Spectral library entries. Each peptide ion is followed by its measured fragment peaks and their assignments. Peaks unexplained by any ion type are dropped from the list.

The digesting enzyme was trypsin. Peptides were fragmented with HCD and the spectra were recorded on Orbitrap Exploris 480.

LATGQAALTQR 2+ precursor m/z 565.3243
101.072 18 Imm-Q
157.134 93 a(2)
159.077 13 internal TG
173.094 9 internal AT
175.120 25 y(1)
185.129 93 b(2)
186.089 8 internal GQ
269.128 8 internal TGQ-18
286.181 8 b(3)
287.137 16 internal TGQ
303.183 7 y(2)
325.189 7 b(4)-18
385.222 15 y(7)-18^2
404.228 26 y(3)
499.776 12 y(10)-18^2
500.284 6 y(4)-17
517.312 36 y(4)
556.322 22 p-18^2
588.349 70 y(5)
659.387 100 y(6)
787.447 31 y(7)
827.444 6 y(8)-17
844.470 69 y(8)
928.483 11 y(9)-17
1016.550 21 y(10)
Confidence: secure

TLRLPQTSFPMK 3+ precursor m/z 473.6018
101.072 8 Imm-Q
120.081 35 Imm-F
129.103 26 y(1)-18
130.087 18 y(1)-17
147.114 33 y(1)
187.145 63 a(2)
201.107 11 internal PM-28
215.141 10 b(2)
226.119 7 internal PQ
229.101 17 internal PM
242.668 9 b(4)^2
278.158 14 y(2)
291.194 25 b(5)^2
355.223 6 b(6)^2
357.198 9 y(3)-18
371.243 26 b(3)
375.208 100 y(3)
456.334 14 a(4)
459.727 8 y(8)-17^2
484.327 60 b(4)
495.309 10 internal RLPQ
522.277 28 y(4)
593.829 8 y(10)-18^2
594.322 21 y(10)-17^2
602.831 36 y(10)^2
609.306 26 y(5)
650.860 15 y(11)-17^2
659.376 20 y(11)^2
709.440 26 b(6)
821.392 12 y(7)-17
Confidence: secure